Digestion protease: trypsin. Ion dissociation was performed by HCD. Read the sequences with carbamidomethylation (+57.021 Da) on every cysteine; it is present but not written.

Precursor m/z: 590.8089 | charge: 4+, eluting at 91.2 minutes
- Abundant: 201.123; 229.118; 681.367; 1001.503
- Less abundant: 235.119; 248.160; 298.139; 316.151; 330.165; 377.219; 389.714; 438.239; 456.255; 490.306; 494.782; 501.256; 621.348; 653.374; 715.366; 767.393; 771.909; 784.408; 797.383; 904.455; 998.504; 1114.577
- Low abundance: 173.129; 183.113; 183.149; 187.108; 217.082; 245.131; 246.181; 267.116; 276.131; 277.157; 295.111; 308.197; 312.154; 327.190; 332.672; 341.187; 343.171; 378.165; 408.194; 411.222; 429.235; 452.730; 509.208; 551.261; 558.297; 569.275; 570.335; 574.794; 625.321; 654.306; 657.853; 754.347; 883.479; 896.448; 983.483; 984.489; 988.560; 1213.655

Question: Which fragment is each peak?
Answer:
- y2 +VK, 246.18
- y3 +M, 377.22
- y4 +I, 490.31
- y5 +M, 621.35
- y6 +Y, 784.41
- y7 +V, 883.48
- y8 +D, 998.50
- y15++, 904.46
- b3 +GER, 343.17
- b4 +L, 456.26
- b5++ +P, 277.16
- b6 +Q, 681.37
- b6++, 341.19
- b7++ +P, 389.71
- b8++ +P, 438.24
- b9 +I, 988.56
- b9++, 494.78
- b10++ +C, 574.79
- b11++ +T, 625.32
- b6-NH3++, 332.67
- b8-H2O++, 429.24
- a6, 653.37
- internal-PPI, 308.20
- internal-TID-H2O, 312.15
- internal-TID, 330.17
- internal-DVY, 378.17
- internal-YMI, 408.19
- internal-DVYM, 509.21
- internal-PPICT, 569.28

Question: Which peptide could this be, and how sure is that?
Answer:
1) GERLPQPPICTIDVYMIMVK, probability 99%